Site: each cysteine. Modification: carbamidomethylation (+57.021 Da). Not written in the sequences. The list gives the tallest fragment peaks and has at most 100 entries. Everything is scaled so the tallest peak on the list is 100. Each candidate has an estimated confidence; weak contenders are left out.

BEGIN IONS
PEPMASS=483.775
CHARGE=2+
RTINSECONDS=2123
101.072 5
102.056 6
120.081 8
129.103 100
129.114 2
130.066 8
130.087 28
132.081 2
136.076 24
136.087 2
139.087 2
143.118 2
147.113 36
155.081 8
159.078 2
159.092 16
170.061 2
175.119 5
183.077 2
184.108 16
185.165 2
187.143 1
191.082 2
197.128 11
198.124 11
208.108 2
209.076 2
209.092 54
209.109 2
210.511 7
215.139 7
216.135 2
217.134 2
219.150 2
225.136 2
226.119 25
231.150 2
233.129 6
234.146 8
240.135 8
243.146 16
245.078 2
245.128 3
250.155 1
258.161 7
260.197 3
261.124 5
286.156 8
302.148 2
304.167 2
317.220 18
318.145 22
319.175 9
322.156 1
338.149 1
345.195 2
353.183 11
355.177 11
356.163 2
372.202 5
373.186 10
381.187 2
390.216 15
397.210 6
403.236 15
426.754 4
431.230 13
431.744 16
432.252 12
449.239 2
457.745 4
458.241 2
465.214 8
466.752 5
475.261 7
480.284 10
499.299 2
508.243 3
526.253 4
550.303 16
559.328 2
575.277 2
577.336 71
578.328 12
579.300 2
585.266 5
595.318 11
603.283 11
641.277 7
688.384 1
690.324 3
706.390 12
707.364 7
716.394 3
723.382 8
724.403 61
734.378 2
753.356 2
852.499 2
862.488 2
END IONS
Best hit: NKFPYGIK
Confidence: 99%
Mods: none
Elemental formula: C47H71N11O11
Calculated monoisotopic mass: 965.5335 Da
Cleavages seen: 7 of 7
Protein match: Intracellular serine protease (isp, Q187W2)
Species: Clostridioides difficile
Order not fixed by the main ion series: none
Ions assigned: [(147.113, "y1 +K"), (260.197, "y2 +I"), (317.220, "y3 +G"), (480.284, "y4 +Y"), (577.336, "y5 +P"), (724.403, "y6 +F"), (852.499, "y7 +K"), (426.754, "y7++"), (243.146, "b2 +NK"), (390.216, "b3 +F"), (129.103, "y1-H2O"), (130.087, "y1-NH3"), (225.136, "b2-H2O"), (226.119, "b2-NH3"), (372.202, "b3-H2O"), (373.186, "b3-NH3"), (690.324, "b6-NH3"), (475.261, "p-NH3++"), (318.145, "PYG internal"), (431.230, "PYGI internal"), (465.214, "FPYG internal"), (120.081, "immonium F"), (136.076, "immonium Y")]

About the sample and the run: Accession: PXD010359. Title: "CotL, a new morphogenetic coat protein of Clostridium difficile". The sample under study is from Clostridioides difficile 630. Experimental condition: strain: 630; material: spores; extract: total spore proteins, urea 8 M. Protease for the digest: trypsin. Acquired on Q Exactive HF with HCD.